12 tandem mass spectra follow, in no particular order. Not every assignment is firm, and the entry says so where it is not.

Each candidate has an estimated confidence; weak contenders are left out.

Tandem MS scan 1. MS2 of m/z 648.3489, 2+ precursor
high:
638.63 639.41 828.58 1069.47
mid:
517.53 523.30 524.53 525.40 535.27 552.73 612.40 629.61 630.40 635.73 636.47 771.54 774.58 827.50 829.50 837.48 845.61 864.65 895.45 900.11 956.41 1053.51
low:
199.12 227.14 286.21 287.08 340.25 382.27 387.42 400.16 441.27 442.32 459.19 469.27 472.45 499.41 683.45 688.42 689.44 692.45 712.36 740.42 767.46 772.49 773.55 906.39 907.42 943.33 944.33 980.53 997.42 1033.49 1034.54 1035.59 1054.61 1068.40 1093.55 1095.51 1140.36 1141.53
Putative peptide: ILIEDSDQNLK[Label:13C(6)15N(2)]
ID confidence: 99%
Marked peaks:
y3+ 382.27
y6+ 712.36
y7+ 827.50
y8+ 956.41
y9+ 1069.47
y9++ 535.27
b2+ 227.14
b3+ 340.25
b4+ 469.27
b10+ 1141.53
a2+ 199.12
a4+ 441.27

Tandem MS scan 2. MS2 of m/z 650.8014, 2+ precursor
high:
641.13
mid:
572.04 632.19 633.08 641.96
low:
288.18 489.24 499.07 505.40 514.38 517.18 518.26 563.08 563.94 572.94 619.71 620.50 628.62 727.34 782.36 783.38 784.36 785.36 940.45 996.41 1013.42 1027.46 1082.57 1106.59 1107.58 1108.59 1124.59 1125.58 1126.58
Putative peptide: WSSGVGGSGGGSSGR[Label:13C(6)]
ID confidence: 60%
Lower-ranked matches: something else, 40%
Marked peaks:
y10+ 784.36
b5+ 517.18
b5+ isotope 518.26
y10+ isotope 785.36

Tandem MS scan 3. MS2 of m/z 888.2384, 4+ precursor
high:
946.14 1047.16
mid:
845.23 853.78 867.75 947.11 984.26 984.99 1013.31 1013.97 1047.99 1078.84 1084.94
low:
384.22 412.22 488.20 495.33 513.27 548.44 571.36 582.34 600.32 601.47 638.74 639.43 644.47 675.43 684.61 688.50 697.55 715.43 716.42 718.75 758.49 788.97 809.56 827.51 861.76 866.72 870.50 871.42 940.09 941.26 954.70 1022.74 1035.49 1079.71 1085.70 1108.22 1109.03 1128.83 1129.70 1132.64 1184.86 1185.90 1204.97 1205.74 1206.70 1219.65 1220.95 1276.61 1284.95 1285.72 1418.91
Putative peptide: GVAALTSDPAVQAIVLDTASDVLDK[Label:13C(6)15N(2)]ASSLIEEAK[Label:13C(6)15N(2)]K[Label:13C(6)15N(2)]
ID confidence: 90%
Marked peaks:
y19++ 1022.74
y21++ 1128.83
y23++ 1220.95
y24++ 1284.95
y27+++ 946.14
y28+++ 984.26
y29+++ 1013.31
y30+++ 1047.16
y31+++ 1084.94
b5+ 412.22
b6+ 513.27
b18++ 861.76
b20++ 941.26
b6-H2O+ 495.33
b7-H2O+ 582.34
a5+ 384.22
y20++ or y31-H2O+++ 1078.84

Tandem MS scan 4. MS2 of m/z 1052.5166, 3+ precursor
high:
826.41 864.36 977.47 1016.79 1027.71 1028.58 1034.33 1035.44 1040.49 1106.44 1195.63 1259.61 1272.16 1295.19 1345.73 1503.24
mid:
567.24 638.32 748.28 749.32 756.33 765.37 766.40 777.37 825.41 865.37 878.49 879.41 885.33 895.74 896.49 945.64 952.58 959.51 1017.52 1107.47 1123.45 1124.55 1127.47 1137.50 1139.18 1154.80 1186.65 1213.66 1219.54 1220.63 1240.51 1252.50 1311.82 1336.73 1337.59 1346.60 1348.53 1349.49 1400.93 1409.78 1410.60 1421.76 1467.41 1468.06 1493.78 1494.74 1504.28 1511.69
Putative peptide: ALEQQVEEMK[Label:2H(4)]TQLEELEDELQATEDAK[Label:2H(4)]
ID confidence: 99%
Marked peaks:
y5+ 567.24
y6+ 638.32
y7+ 766.40
y8+ 879.41
y10+ 1123.45
y11+ 1252.50
y24++ 1421.76
b15++ 895.74
b16++ 952.58
b17++ 1016.79
b19++ 1139.18
b20++ 1195.63
b21++ 1259.61
b22++ 1295.19
b23++ 1345.73
b24++ 1410.60
b25++ 1468.06
b26++ 1503.24
y7-NH3+ 749.32
b20-H2O++ 1186.65
b23-H2O++ 1336.73
y7-H2O+ or y13++ 748.28
b9-H2O+ or y18-H2O++ 1040.49
y10+ isotope 1124.55

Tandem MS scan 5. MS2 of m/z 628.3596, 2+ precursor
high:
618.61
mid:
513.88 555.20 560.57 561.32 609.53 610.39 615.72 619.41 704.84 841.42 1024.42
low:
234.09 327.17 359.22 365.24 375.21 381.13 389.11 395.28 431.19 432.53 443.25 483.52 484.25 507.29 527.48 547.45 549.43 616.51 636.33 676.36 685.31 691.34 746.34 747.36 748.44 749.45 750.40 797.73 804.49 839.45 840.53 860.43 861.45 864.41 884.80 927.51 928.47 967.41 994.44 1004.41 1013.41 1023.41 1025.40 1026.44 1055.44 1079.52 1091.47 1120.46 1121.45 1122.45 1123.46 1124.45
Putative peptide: K[Label:2H(4)]VC[Carbamidomethyl]DIAAELAR[Label:13C(6)]
ID confidence: 99%
Marked peaks:
y6+ 636.33
y7+ 749.45
y8+ 864.41
y9+ 1024.42
y10+ 1123.46
b4+ 507.29
b6+ 691.34
b9+ 1004.41
y2-H2O+ 234.09
y7+ isotope 750.40
y9+ isotope 1025.40
y10+ isotope 1124.45

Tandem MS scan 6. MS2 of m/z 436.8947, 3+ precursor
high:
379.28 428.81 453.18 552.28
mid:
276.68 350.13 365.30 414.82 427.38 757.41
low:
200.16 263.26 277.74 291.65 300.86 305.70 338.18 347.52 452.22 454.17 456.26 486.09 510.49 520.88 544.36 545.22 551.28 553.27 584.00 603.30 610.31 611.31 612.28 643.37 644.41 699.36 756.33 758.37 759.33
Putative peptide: GRELPGFVN[Deamidated]YR
ID confidence: 98%
Marked peaks:
y2+ 338.18
y3+ 453.18
y4+ 552.28
y4++ 276.68
y5+ 699.36
y5++ 350.13
y6+ 756.33
y7++ 427.38
b4+ 456.26
b6+ 610.31
b6++ 305.70
b7+ 757.41
b7++ 379.28
b8++ 428.81
y3+ isotope 454.17
b6+ isotope 611.31
b7+ isotope 758.37

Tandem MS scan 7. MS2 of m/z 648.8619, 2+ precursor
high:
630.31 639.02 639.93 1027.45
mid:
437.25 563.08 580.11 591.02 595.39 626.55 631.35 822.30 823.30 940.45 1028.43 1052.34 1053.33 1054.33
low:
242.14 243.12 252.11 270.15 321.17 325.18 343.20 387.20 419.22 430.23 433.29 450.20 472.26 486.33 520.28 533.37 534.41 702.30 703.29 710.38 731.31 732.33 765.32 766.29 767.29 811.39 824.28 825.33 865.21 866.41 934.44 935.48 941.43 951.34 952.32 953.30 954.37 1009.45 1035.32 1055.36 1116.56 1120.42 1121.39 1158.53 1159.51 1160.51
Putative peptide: HK[Label:2H(4)]SETDTSLIR[Label:13C(6)]
ID confidence: 99%
Marked peaks:
y5+ 595.39
y6+ 710.38
y7+ 811.39
y8+ 940.45
y9+ 1027.45
y10++ 580.11
b2+ 270.15
b4+ 486.33
b6+ 702.30
b10+ 1116.56
y9-H2O+ 1009.45
b2-H2O+ 252.11
a2+ 242.14
b6+ isotope 703.29
y8+ isotope 941.43
y9+ isotope 1028.43

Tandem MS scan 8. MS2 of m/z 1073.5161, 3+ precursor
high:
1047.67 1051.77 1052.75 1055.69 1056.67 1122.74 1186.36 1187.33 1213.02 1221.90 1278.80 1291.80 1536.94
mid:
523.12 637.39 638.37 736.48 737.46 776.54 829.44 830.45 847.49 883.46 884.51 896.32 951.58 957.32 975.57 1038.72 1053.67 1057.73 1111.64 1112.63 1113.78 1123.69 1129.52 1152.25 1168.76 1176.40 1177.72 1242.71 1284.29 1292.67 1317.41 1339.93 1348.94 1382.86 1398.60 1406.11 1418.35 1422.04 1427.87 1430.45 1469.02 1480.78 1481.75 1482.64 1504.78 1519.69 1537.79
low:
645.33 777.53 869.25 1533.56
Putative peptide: SEMESVLAQLDNYGQQ[Deamidated]ELADLFVNYNVK
ID confidence: 45%
Lower-ranked matches: SEMESVLAQLDNYGQ[Deamidated]QELADLFVNYNVK, 25%; something else, 30%
Same sequence; the site is what is uncertain.
Marked peaks (first sequence):
y4+ 523.12
y5+ 637.39
y6+ 736.48
y7+ 883.46
y9+ 1111.64
y16++ 951.58
y19++ 1122.74
y21++ 1221.90
y22++ 1278.80
b7+ 776.54
b8+ 847.49
b9+ 975.57
b12+ 1317.41
b13+ 1480.78
b21++ 1168.76
b23++ 1291.80
b24++ 1348.94
b25++ 1430.45
b27++ 1536.94
b6-H2O+ 645.33
b8-H2O+ 829.44
b14-H2O+ 1519.69
y6+ isotope 737.46
y7+ isotope 884.51
y9+ isotope 1112.63
b13+ isotope 1481.75

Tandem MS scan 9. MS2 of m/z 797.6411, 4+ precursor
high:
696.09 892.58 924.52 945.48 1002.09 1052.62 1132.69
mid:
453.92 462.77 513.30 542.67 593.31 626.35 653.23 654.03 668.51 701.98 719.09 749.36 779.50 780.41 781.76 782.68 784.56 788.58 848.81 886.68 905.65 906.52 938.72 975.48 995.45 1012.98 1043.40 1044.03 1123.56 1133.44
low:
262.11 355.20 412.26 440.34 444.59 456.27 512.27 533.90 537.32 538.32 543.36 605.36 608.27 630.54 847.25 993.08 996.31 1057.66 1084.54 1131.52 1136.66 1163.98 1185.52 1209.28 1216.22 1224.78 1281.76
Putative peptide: SK[Label:13C(6)15N(2)]DYEFMWNPHLGYILTC[Carbamidomethyl]PSNLGTGLR[Label:13C(6)15N(4)]
ID confidence: 90%
Marked peaks:
y3+ 355.20
y4+ 456.27
y5+ 513.30
y6+ 626.35
y9+ 924.52
y9++ 462.77
y10+ 1084.54
y11+ 1185.52
b9++ 605.36
b15++ 945.48
b16+++ 668.51
b17++ 1052.62
b17+++ 701.98
b18++ 1132.69
b20++ 1224.78
b22+++ 892.58
y6-H2O+ 608.27
y9-H2O+ 906.52
b16-H2O++ 993.08
b18-H2O++ 1123.56
y11++ or b14+++ 593.31
b16++ or b26+++ 1002.09

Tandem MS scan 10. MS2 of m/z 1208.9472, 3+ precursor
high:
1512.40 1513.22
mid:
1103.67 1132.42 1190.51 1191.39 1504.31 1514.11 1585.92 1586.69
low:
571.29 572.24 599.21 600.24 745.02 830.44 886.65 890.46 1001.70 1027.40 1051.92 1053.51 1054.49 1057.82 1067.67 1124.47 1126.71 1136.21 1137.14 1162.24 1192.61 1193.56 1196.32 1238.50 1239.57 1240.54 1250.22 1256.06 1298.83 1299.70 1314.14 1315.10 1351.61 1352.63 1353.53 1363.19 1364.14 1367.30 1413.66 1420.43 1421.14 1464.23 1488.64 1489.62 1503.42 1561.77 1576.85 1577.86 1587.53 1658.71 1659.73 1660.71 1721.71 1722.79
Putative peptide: not identified

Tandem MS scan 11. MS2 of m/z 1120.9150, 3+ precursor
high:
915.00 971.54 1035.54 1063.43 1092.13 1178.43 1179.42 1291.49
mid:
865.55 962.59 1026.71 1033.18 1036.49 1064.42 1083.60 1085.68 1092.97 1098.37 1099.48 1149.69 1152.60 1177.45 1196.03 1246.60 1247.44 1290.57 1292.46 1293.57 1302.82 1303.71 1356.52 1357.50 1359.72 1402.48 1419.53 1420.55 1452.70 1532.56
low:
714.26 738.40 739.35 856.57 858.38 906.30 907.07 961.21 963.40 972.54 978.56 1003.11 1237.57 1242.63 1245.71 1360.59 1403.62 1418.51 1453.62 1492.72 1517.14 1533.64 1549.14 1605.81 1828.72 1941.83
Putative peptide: LTR[Label:13C(6)]PGSSYFNLNPFEVLQIDPEVTDEEIK[Label:2H(4)]
ID confidence: 99%
Marked peaks:
y9+ 1063.43
y10+ 1178.43
y11+ 1291.49
y12+ 1419.53
y13+ 1532.56
y17++ 1003.11
y26++ 1492.72
b11+ 1242.63
b12+ 1356.52
b13+ 1453.62
b15++ 865.55
b16+ 1828.72
b16++ 915.00
b17+ 1941.83
b17++ 971.54
b18++ 1035.54
b19++ 1092.13
b20++ 1149.69
b27++ 1549.14
b28++ 1605.81
y12-NH3+ 1402.48
b17-H2O++ 962.59
y9+ isotope 1064.42
y10+ isotope 1179.42
y11+ isotope 1292.46
b12+ isotope 1357.50
y12-NH3+ isotope 1403.62
y12+ isotope 1420.55
y13+ isotope 1533.64

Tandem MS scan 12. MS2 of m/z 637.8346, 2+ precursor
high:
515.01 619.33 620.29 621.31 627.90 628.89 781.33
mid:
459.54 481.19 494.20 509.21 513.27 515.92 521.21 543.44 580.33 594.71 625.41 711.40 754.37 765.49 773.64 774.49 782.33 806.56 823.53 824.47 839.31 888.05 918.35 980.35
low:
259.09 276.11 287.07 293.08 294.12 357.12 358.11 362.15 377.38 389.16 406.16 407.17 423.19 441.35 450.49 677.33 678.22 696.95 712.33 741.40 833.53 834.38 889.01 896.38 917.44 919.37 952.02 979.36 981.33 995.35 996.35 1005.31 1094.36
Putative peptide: DLQHPNEFIR[Label:13C(6)]
ID confidence: 98%
Marked peaks:
y2+ 294.12
y3+ 441.35
y6+ 781.33
y7+ 918.35
y9++ 580.33
b3+ 357.12
b4+ 494.20
b9+ 1094.36
y2-H2O+ 276.11
y3-H2O+ 423.19
a6+ 677.33
y6+ isotope 782.33
y7+ isotope 919.37

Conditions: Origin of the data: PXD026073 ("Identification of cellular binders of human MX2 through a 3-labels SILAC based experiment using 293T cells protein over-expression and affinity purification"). The sample was sourced from Homo sapiens. SILAC-labelled 293T cells transfected with tagged constructs; streptavidin affinity purification; pooled samples on SDS-PAGE, in-gel trypsin digestion; nanoLC C18 reversed phase, Orbitrap Velos Pro, data-dependent Top20 CID. Protease for the digest: trypsin. Instrument | LTQ Orbitrap Velos. Expect fragment mass errors of up to 0.5 m/z.